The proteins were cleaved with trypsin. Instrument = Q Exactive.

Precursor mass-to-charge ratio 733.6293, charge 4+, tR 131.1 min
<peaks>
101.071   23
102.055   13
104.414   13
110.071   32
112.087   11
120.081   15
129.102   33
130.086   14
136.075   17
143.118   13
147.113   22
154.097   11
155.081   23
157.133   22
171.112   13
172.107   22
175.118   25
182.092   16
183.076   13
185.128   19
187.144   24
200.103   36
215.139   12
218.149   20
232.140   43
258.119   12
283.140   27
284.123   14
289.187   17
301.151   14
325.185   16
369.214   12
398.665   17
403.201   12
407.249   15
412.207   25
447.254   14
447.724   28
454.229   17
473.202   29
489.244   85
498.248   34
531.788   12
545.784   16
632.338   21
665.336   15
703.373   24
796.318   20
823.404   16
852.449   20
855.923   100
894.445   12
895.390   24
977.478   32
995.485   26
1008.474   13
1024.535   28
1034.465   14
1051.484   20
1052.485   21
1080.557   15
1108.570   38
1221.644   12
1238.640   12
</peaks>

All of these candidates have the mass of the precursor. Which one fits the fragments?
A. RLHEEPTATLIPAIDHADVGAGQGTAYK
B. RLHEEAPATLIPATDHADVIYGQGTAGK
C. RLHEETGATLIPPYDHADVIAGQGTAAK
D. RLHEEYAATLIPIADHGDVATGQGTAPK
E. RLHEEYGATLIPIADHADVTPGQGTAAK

The answer is C. Matched b and y ions: 3 for A, 4 for B, 18 for C, 3 for D and 7 for E.

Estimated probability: 99%
Matched peaks:
| m/z | ion |
|---|---|
| 101.07 | immonium Q |
| 102.06 | immonium E |
| 110.07 | immonium H |
| 112.09 | immonium R-17 |
| 129.10 | y1-18 |
| 130.09 | y1-17 |
| 136.08 | immonium Y |
| 147.11 | y1 |
| 157.13 | int IA-28 |
| 185.13 | int IA |
| 187.14 | int TL-28 |
| 215.14 | int TL |
| 218.15 | y2 |
| 289.19 | y3 |
| 301.15 | int GTAA |
| 403.20 | b7-18(2+) |
| 407.25 | b3 |
| 412.21 | b7(2+) |
| 447.25 | y5 |
| 447.72 | b8(2+) |
| 473.20 | int PPYD |
| 489.24 | b9-18(2+) |
| 498.25 | b9(2+) |
| 545.78 | b10-18(2+) |
| 632.34 | y7 |
| 665.34 | b5 |
| 703.37 | y8 |
| 823.40 | b7 |
| 855.92 | y17(2+) |
| 894.45 | b8 |
| 977.48 | b9-18 |
| 995.49 | b9 |
| 1108.57 | b10 |
| 1221.64 | b11 |
| 1238.64 | y13 |